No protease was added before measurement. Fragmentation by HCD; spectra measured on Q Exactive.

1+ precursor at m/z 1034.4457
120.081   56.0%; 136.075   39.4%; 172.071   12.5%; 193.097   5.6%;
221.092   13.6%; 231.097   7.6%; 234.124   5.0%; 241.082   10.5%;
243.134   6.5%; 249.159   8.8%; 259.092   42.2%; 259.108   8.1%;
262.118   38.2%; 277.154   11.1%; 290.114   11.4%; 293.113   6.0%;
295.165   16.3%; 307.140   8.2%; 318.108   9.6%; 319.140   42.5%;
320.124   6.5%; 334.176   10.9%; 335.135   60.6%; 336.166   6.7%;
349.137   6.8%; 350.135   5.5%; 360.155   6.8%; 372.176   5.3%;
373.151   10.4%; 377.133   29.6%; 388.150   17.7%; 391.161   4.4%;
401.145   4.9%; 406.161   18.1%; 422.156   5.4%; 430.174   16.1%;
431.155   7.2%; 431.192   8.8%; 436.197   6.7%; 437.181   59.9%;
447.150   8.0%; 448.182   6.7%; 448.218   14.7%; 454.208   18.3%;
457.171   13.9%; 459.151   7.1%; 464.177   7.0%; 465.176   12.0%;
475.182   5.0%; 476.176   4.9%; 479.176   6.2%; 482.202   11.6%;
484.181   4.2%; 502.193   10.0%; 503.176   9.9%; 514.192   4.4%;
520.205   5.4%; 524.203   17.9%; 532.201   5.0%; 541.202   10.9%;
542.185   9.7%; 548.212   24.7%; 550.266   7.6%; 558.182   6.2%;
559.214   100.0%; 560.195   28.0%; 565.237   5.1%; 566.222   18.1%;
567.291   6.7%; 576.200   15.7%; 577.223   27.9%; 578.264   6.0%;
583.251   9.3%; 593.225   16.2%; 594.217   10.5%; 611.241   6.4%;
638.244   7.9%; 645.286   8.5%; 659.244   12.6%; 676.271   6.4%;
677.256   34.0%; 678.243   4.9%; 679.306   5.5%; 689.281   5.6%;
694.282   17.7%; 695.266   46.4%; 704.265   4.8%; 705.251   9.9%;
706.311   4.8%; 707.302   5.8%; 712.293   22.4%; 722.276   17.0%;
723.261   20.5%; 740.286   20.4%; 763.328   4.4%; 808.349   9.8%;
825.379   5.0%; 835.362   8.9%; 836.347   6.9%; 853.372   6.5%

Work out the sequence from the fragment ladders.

Since the precursor at m/z 1034.4457 has charge 1+, its neutral mass is 1033.438 Da.

Starting from a proton (1.007), the b series reads from the N-terminus:
b2 259.092: +258.085 = maybe E + E
b3 406.161: +147.069 = F
b4 520.205: +114.044 = N
b5 577.223: +57.018 = G
b6 740.286: +163.063 = Y
b7 853.372: +113.086 = L/I
Mass difference, last b ion to MH+ minus H2O: 163.06 = Y

The steps fix [258.085]FNGYLY, where a mass stands for residues that they leave open. Read L as L or I.

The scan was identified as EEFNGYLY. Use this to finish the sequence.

258.085 Da is EE, whose residues add up to 258.085.
Its calculated mass is 1033.439 Da, and the precursor gives 1033.438.

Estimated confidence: secure, 99%
Fragment assignments: imm(F) = 120.081, imm(Y) = 136.075, a2 = 231.097, b2 = 259.092, y2-H2O = 277.154, y2 = 295.165, int FNG = 319.140, int GYL = 334.176, int NGY = 335.135, int EFN-H2O = 373.151, int EFN = 391.161, b3 = 406.161, int EFNG = 448.182, int NGYL = 448.218, int FNGY = 482.202, b4-H2O = 502.193, b4-NH3 = 503.176, b4 = 520.205, b5-H2O = 559.214, b5-NH3 = 560.195, b5 = 577.223, a6 = 712.293, b6-H2O = 722.276, b6-NH3 = 723.261, b6 = 740.286, a7 = 825.379, b7-H2O = 835.362, b7-NH3 = 836.347, b7 = 853.372